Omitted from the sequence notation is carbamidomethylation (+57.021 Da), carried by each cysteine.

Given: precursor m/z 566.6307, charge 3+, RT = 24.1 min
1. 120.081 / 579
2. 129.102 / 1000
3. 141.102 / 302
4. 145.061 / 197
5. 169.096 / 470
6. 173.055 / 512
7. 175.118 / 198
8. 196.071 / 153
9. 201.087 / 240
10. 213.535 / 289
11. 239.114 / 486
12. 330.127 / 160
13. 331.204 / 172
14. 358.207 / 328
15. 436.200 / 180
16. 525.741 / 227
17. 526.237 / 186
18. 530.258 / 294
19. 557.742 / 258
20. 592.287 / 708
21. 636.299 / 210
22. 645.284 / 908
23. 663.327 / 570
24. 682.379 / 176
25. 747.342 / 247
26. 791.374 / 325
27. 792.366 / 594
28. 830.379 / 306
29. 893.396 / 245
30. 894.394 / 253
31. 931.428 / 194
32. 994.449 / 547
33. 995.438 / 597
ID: APALKSNPQQAGVCTR
Conf.: fairly confident, 90%
Modifications: only the fixed ones; Elemental formula: C70H120N24O23S; Monoisotopic mass: 1696.8679 Da; Share of listed intensity explained: 24%; Cleavages seen: 7 of 15; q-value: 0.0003; Neutral mass: 1696.870 Da
Annotated peaks:
592.287	y5
663.327	y6
169.096	b2
791.374	y7
141.102	a2
175.118	y1
436.200	y3
682.379	b7
Another precursor seems to contribute: DGSSETKTTFDGDGGPK (3+), giving b2 173.055, y4 358.207, y6 530.258, y7 645.284, y9 893.396, y10 994.449

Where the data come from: Source species: Microbacterium sp. Sample details: strain: Viu2A. Enzymatic digestion was performed using trypsin. The measurements were made on Q Exactive HF.